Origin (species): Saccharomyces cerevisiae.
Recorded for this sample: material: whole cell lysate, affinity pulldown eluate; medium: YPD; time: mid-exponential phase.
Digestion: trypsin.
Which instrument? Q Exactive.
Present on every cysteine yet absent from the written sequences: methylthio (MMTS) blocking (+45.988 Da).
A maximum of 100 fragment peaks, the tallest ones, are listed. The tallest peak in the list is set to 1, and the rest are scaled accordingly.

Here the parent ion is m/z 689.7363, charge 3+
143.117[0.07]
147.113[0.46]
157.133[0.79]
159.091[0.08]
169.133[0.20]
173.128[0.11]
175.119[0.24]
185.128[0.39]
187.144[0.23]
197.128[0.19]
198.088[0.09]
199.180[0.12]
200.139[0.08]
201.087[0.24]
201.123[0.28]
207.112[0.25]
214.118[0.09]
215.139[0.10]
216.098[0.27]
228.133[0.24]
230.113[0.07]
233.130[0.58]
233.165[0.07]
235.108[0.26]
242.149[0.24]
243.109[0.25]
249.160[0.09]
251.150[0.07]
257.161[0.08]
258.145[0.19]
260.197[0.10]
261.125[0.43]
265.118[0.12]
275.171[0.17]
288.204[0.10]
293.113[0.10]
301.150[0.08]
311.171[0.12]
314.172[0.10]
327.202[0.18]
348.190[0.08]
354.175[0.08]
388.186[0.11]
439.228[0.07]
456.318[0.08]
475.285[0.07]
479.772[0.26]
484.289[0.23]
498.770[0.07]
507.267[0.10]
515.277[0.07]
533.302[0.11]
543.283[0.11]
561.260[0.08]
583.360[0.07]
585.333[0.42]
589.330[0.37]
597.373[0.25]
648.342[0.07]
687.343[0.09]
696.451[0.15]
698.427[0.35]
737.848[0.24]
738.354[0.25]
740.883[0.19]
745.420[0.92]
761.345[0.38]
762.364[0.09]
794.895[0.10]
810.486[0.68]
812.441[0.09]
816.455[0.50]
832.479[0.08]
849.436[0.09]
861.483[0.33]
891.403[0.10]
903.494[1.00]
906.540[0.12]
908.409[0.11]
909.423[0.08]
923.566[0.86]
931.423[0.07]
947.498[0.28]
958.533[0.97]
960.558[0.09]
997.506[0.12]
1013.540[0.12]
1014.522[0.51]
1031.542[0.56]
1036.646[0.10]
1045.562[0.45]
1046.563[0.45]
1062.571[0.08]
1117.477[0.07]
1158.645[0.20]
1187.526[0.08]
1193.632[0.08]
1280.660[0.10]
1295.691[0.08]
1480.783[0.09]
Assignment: LKGNAIVNLLQSAGVNTVQK - confident, 99%
Modifications: none
Calculated monoisotopic mass: 2066.1848 Da
Mass error: +1.1 ppm
Cleavages seen: 12 of 19
Matched peaks: y1+ +K at 147.113, y2+ +Q at 275.171, y4+ +TV at 475.285, y5+ +N at 589.330, y7+ +GV at 745.420, y8+ +A at 816.455, y9+ +S at 903.494, y10+ +Q at 1031.542, b5+ at 484.289, b6+ +I at 597.373, b8+ +VN at 810.486, b9+ +L at 923.566, b10+ +L at 1036.646, y2-H2O+ at 257.161, y2-NH3+ at 258.145, y10-H2O+ at 1013.540, y10-NH3+ at 1014.522, y10-H2O++ at 507.267, b9-NH3+ at 906.540, SAG-H2O internal at 198.088, SAG internal at 216.098, AGV internal at 228.133, GNA internal at 243.109, IVN internal at 327.202